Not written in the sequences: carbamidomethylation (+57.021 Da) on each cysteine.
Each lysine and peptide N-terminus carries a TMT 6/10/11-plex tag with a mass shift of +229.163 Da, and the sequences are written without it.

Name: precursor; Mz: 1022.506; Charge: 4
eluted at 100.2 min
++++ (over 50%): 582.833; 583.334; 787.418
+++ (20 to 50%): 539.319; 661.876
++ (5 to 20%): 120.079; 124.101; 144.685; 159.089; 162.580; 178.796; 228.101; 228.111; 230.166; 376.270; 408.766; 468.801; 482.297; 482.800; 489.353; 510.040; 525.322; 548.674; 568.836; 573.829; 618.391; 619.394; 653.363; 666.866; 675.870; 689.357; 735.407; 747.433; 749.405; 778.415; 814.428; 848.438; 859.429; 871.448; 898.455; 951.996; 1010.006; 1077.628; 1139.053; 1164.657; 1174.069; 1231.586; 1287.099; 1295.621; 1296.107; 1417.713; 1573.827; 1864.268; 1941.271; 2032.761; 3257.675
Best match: KASAFNSWFENAEEDLTDPVRCNSLEEIK
Assignment confidence: 90%
Alternatives: none
Modifications: only the fixed ones; Matched intensity: 63%; Bond coverage: 14 of 28; Species: Mus musculus; Stretches of unproven order: K1-A4, E10-N11, A12-D15, L16-D18, P19-V20, R21-L25
Assignments: {"imm(F)": 120.079, "imm(W)": 159.089, "whole tag": 230.166, "y1": 376.270, "b4^2+": 408.766, "b5^2+": 482.297, "y2": 489.353, "b6^2+": 539.319, "b7-18^2+": 573.829, "b7^2+": 582.833, "b7^2+ 13C": 583.334, "y3": 618.391, "b8-18^2+": 666.866, "b8^2+": 675.870, "y9^2+": 689.357, "y4": 747.433, "b9^2+": 749.405, "y11-18^2+": 778.415, "y11^2+": 787.418, "y14^2+": 951.996, "b6": 1077.628, "b7": 1164.657, "y18^2+": 1174.069, "y20-17^2+": 1287.099, "y20^2+": 1295.621, "y11": 1573.827}

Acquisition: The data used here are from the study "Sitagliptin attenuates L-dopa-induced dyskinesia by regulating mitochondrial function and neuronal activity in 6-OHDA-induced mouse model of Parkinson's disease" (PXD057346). Source species: Mus musculus. The sample: run type: fraction series; material: striatum; mixed conditions: vehicle + L-dopa and sitagliptin + L-dopa; fraction: fraction 03. For digestion, trypsin was used. The instrument was Orbitrap Exploris 240, and the fragmentation method was HCD.